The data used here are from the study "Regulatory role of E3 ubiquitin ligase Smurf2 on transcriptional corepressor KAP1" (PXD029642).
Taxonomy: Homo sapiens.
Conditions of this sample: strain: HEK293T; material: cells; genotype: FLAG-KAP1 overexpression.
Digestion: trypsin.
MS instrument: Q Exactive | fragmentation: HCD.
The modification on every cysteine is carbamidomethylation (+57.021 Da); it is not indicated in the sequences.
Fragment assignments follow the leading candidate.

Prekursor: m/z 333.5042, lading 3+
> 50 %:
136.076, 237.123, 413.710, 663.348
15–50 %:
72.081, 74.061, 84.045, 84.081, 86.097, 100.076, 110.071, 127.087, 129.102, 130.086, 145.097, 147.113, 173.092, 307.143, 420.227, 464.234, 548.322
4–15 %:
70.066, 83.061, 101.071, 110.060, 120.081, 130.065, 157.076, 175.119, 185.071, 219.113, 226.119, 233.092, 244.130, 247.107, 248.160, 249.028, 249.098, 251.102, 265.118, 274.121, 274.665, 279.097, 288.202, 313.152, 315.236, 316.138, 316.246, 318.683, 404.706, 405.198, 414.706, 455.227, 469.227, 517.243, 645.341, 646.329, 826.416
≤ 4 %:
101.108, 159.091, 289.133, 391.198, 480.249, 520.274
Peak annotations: 147.11 y1 +K, 74.06 y1^2+, 307.14 y2 +C, 420.23 y3 +L, 548.32 y4 +K, 274.67 y4^2+, 663.35 y5 +D, 826.42 y6 +Y, 413.71 y6^2+, 464.23 y7^2+ +T, 173.09 b2 +AT, 129.10 y1-H2O, 130.09 y1-NH3, 289.13 y2-H2O, 645.34 y5-H2O, 646.33 y5-NH3, 404.71 y6-H2O^2+, 405.20 y6-NH3^2+, 455.23 y7-H2O^2+, 145.10 a2, 237.12 int(TY-CO), 244.13 int(DK), 247.11 int(TY-H2O), 251.10 int(YD-CO), 265.12 int(TY), 274.12 int(LC), 279.10 int(YD), 517.24 int(DKLC), 520.27 int(YDKL), 84.08 Imm-K-NH3, 86.10 Imm-L/I, 101.11 Imm-K, 136.08 Imm-Y
Candidate: ATYDKLCK
Confidence: 99%
PTMs: only the fixed ones | Formula: C43H71N11O14S | Theoretical neutral mass: 997.4903 Da | Source protein: Small ribosomal subunit protein eS25 (RPS25, P62851) | Protein's organism: Homo sapiens